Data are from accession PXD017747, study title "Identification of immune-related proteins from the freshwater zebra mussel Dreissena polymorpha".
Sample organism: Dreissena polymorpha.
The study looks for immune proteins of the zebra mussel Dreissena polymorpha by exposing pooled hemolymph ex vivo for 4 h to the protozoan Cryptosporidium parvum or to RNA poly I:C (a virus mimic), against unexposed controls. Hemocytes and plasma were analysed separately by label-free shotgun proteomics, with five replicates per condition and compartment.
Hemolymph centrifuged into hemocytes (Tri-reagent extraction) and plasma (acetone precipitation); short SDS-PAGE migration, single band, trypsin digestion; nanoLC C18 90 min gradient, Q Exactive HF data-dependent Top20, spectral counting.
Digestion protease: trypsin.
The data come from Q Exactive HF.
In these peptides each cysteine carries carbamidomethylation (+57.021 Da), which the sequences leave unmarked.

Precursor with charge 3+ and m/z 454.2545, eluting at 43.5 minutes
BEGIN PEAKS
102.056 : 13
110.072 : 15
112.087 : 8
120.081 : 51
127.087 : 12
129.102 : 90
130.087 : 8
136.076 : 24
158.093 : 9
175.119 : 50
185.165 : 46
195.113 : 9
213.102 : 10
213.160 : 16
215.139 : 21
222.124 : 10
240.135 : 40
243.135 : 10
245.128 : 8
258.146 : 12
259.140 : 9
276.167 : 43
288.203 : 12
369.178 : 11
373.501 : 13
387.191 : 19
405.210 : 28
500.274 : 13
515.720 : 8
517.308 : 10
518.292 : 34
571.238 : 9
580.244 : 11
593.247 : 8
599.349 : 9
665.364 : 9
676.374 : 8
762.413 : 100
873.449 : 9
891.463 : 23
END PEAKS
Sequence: VLEKEPFLETR, very strong
Elemental formula: C62H101N15O19
Monoisotopic mass: 1359.7398 Da
Mass error: +1.4 ppm
Bonds covered: 8 of 10
Protein: Uncharacterized protein (DPMN_097163, A0A9D4LA25)
Location: 265-275
Protein's organism: Dreissena polymorpha
Precursor neutral mass: 1359.742 Da
Order not fixed by the main ion series: V1-L2, E3-K4
Peak annotations:
BEGIN PEAKS
102.056 : 13 <immonium E>
110.072 : 15 <?>
112.087 : 8 <immonium R-NH3>
120.081 : 51 <immonium F>
127.087 : 12 <?>
129.102 : 90 <?>
130.087 : 8 <?>
136.076 : 24 <?>
158.093 : 9 <y1-NH3>
175.119 : 50 <y1>
185.165 : 46 <a2>
195.113 : 9 <?>
213.102 : 10 <?>
213.160 : 16 <b2>
215.139 : 21 <internal-LE-CO>
222.124 : 10 <?>
240.135 : 40 <internal-EK-H2O>
243.135 : 10 <internal-LE>
245.128 : 8 <internal-PF>
258.146 : 12 <internal-EK>
259.140 : 9 <y2-NH3>
276.167 : 43 <y2>
288.203 : 12 <?>
369.178 : 11 <internal-EKE-H2O>
373.501 : 13 <?>
387.191 : 19 <internal-EKE>
405.210 : 28 <y3>
500.274 : 13 <internal-LEKE>
515.720 : 8 <?>
517.308 : 10 <?>
518.292 : 34 <y4>
571.238 : 9 <?>
580.244 : 11 <?>
593.247 : 8 <?>
599.349 : 9 <b5>
665.364 : 9 <y5>
676.374 : 8 <?>
762.413 : 100 <y6>
873.449 : 9 <y7-H2O>
891.463 : 23 <y7>
END PEAKS